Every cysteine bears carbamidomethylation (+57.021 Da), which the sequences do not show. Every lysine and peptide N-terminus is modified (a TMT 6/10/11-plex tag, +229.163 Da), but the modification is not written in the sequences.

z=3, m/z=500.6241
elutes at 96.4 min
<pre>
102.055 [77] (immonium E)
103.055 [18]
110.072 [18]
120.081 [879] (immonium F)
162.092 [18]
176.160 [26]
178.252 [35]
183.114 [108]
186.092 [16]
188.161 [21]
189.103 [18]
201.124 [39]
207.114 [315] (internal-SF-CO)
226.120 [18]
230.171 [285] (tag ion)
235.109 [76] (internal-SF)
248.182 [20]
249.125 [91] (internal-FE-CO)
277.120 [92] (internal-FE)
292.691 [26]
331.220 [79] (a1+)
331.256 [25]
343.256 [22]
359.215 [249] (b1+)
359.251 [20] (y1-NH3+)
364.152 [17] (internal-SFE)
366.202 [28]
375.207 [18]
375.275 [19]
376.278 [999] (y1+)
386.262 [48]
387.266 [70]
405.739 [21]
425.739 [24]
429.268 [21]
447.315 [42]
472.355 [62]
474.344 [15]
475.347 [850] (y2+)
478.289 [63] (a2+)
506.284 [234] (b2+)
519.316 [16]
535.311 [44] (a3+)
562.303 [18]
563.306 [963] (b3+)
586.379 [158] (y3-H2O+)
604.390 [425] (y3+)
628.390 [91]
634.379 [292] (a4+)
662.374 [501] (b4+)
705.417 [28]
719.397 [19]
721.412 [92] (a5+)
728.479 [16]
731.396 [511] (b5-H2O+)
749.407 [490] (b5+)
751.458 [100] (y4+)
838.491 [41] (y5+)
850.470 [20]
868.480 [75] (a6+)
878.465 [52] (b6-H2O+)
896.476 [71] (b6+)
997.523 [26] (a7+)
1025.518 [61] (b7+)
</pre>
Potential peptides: {"EFGVSFEVK": "near certain"}
Mods: only the fixed ones | Monoisotopic mass: 1498.8437 Da | Share of listed intensity explained: 89% | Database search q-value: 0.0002 | Taxon: Desulfitobacterium hafniense

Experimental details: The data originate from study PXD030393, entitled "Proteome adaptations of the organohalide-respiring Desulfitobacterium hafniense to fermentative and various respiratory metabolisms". Species of origin: Desulfitobacterium hafniense DCB-2. The sample: strain: DCB-2; material: cells; extract: OFF-Gel peptide fraction; fraction: 02. Cleaved with trypsin. Run on Orbitrap Fusion Lumos, fragmented with HCD.